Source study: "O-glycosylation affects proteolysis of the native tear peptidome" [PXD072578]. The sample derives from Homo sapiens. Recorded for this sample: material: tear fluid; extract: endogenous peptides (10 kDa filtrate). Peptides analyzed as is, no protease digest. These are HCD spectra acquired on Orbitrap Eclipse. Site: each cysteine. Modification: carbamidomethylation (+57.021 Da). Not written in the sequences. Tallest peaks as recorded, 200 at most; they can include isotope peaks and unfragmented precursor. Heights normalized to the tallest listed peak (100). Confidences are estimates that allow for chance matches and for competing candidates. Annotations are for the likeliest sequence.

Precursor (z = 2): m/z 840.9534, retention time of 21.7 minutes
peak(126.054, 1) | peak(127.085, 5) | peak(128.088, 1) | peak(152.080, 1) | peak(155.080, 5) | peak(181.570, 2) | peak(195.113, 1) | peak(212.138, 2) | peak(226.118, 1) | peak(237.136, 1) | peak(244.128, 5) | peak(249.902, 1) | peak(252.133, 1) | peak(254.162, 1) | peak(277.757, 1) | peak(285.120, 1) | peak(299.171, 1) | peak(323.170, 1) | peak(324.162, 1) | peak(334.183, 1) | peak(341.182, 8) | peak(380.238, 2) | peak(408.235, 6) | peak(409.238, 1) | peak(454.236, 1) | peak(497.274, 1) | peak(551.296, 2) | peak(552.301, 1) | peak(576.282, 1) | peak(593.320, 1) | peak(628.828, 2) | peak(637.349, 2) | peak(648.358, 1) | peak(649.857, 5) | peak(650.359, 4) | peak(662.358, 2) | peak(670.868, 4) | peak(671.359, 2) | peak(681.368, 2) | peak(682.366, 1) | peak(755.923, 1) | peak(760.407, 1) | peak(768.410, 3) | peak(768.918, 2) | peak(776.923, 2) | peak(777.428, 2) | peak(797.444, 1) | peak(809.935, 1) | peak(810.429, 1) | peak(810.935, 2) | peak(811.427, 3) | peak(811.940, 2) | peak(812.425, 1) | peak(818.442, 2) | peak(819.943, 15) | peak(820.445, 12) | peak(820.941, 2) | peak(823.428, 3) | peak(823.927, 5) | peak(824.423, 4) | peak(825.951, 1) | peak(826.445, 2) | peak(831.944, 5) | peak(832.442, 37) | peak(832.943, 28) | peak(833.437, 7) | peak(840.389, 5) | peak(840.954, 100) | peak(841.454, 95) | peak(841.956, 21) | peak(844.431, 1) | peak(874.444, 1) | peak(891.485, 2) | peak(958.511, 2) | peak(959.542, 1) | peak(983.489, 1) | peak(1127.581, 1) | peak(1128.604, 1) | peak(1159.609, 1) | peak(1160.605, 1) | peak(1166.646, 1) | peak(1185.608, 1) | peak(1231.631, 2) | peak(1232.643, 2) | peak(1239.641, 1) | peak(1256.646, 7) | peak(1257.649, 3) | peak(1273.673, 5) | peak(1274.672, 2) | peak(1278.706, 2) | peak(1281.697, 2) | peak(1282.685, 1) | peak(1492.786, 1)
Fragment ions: y2 at 244.128, y3 at 341.182, y4 at 497.274, y6 at 681.368, y12 at 1273.673, y12²⁺ at 637.349, b2 at 155.080, b3 at 252.133, b4 at 408.235, b9 at 844.431, b13²⁺ at 670.868, y2-H2O at 226.118, y3-H2O at 323.170, y11-NH3 at 1159.609, y12-NH3 at 1256.646, y12-NH3²⁺ at 628.828, b13-NH3²⁺ at 662.358, a2 at 127.085, a4 at 380.238, p-H2O²⁺ at 831.944, p-NH3²⁺ at 832.442, p²⁺ at 840.954, internal PP at 195.113, internal PR at 254.162, a2 M+1 at 128.088, b4 M+1 at 409.238, y6 M+1 at 682.366, p-NH3²⁺ M+1 at 832.943, p²⁺ M+1 at 841.454, p²⁺ M+2 at 841.956, y11-NH3 M+1 at 1160.605, y12-NH3 M+1 at 1257.649, y12 M+1 at 1274.672
Interpretation: GPPRPPQGGRPSRPPQ
ID confidence: confident, 99%
Modifications: none | Molecular formula: C72H117N27O20 | Error: -2.7 ppm | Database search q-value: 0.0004 | Measured neutral mass: 1679.892 Da | Stretches of unproven order: G1-P2, P5-G9, P11-S12, P15-Q16